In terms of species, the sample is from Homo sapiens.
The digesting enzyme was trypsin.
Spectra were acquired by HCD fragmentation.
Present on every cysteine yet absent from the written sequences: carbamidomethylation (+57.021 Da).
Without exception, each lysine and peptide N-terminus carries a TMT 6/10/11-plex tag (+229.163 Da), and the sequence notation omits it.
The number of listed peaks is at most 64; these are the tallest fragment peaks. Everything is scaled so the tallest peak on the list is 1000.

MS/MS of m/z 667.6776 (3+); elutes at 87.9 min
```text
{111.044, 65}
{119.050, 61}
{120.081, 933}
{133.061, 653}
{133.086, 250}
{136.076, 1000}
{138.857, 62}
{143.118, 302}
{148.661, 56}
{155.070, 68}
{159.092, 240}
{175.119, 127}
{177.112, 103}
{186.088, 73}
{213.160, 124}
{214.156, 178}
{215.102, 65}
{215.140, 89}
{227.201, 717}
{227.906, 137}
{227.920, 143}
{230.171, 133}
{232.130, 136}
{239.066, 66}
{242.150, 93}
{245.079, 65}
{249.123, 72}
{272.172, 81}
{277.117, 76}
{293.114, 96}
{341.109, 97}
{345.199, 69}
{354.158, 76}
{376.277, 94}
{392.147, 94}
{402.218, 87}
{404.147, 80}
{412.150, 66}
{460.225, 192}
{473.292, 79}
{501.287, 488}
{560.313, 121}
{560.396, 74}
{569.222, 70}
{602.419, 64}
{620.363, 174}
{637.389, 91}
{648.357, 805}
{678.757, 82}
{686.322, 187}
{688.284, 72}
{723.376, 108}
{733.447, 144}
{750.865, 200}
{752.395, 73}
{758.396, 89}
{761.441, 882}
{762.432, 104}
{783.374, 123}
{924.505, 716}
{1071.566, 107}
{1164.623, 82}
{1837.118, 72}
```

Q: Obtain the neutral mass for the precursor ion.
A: The calculation (m/z − 1.00728) × 3 returns 2000.011 Da.

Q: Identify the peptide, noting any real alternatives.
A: DGVFLYFEDNAGVIVN (firm)

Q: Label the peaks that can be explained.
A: 120.081 (Imm-F), 133.061 (y1), 136.076 (Imm-Y), 186.088 (NA internal), 213.160 (VI internal), 215.102 (y2-NH3), 230.171 (tag ion), 232.130 (y2), 245.079 (ED internal), 249.123 (FE-CO internal), 277.117 (FE internal), 345.199 (b1), 392.147 (FED internal), 402.218 (b2), 473.292 (a3), 501.287 (b3), 620.363 (a4), 648.357 (b4), 733.447 (a5), 761.441 (b5), 924.505 (b6), 1071.566 (b7)

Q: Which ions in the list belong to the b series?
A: b1, b2, b3, b4, b5, b6 and b7.